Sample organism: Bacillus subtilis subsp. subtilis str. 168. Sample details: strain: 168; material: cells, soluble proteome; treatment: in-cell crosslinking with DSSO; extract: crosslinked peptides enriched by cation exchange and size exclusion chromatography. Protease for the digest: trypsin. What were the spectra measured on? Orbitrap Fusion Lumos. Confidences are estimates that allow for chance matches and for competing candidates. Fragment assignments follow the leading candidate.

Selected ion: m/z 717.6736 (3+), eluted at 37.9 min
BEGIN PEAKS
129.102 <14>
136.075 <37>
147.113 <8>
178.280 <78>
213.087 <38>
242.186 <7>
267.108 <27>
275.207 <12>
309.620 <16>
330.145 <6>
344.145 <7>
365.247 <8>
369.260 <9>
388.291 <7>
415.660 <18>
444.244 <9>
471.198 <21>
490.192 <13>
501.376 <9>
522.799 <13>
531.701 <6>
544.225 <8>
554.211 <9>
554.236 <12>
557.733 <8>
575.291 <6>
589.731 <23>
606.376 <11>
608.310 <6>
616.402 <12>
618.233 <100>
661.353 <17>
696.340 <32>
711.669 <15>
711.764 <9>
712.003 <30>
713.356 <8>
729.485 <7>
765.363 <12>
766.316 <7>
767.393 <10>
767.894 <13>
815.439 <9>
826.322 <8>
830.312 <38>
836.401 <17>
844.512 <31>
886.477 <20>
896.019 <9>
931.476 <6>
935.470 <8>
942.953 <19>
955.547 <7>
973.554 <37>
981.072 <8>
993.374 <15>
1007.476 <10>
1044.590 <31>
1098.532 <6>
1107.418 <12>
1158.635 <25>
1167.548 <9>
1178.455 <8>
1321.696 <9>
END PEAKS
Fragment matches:
147.113: y1 +K
275.207: y2 +K
388.291: y3 +I
501.376: y4 +I
616.402: y5 +D
729.485: y6 +L
365.247: y6++
844.512: y7 +D
973.554: y8 +E
1044.590: y9 +A
522.799: y9++
1158.635: y10 +N
1321.696: y11 +Y
661.353: y11++
767.393: y13++ +PD
942.953: y16++ +GFM(+15.99)
1007.476: y17++ +E
267.108: b2 +HE
471.198: b4 +GF
618.233: b5 +M(+15.99)
309.620: b5++
830.312: b7 +PD
415.660: b7++
993.374: b8 +Y
1107.418: b9 +N
554.211: b9++
1178.455: b10 +A
589.731: b10++
711.764: b12++ +ED
129.102: y1-H2O
955.547: y8-H2O
554.236: b5-CH4SO
766.316: b7-CH4SO
696.340: parent-CH4SO+++
711.669: parent-H2O+++
712.003: parent-NH3+++
213.087: internal-PD
242.186: internal-IK
344.145: internal-DLD
490.192: internal-PDYN
136.075: Y immonium
767.894: y13++ isotope
Ranked matches:
* HEGFM(+15.99)PDYNAEDLDIIKK | secure
PTMs: oxidation on M5
Chemical formula: C95H143N23O32S
Theoretical neutral mass: 2149.9990 Da
Mass error: -0.0 ppm
Intensity explained: 75%
Backbone bonds with an ion: 15 of 17
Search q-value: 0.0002
Order not shown by the fragments: G3-F4, P6-D7